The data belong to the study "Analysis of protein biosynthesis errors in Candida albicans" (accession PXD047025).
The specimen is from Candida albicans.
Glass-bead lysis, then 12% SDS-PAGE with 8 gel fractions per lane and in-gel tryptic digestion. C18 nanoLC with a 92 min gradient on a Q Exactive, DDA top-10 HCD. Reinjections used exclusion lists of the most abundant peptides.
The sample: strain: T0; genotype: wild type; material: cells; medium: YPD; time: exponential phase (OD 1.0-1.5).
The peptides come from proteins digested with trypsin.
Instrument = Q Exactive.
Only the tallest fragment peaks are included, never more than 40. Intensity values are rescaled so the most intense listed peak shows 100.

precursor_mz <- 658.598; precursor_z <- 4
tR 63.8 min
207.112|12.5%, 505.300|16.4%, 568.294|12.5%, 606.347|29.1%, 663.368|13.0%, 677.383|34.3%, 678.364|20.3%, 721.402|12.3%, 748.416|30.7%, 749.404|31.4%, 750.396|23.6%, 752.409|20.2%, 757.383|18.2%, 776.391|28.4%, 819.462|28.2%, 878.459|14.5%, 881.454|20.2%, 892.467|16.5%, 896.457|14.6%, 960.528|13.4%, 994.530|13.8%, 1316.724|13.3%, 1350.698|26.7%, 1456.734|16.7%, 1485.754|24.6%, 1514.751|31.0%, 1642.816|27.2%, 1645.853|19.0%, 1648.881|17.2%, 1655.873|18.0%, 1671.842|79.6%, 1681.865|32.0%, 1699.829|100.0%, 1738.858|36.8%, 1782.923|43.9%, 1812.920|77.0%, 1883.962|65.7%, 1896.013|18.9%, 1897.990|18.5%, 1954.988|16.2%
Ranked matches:
  AEVH[+57.0215]ALAFSPNRYWLAAATTSGIK: 30%
  [+57.0215]-AEVHALAFSPNRYWLAAATTSGIK: 25%
  AE[+57.0215]VHALAFSPNRYWLAAATTSGIK: 15%
The doubt is over which residue is modified.
Measured neutral mass: 2630.363 Da
Fragment annotation, assuming the first: y(5) (505.30); y(6) (606.35); y(7) (677.38); b(6) (678.36); a(7) (721.40); y(8) (748.42); b(7) (749.40); b(13)^2+ (757.38); y(9) (819.46); b(8)-H2O (878.46); b(8) (896.46); b(12) (1350.70); y(15) (1648.88); a(14) (1671.84); b(14) (1699.83); b(15) (1812.92); b(16) (1883.96); b(17) (1954.99)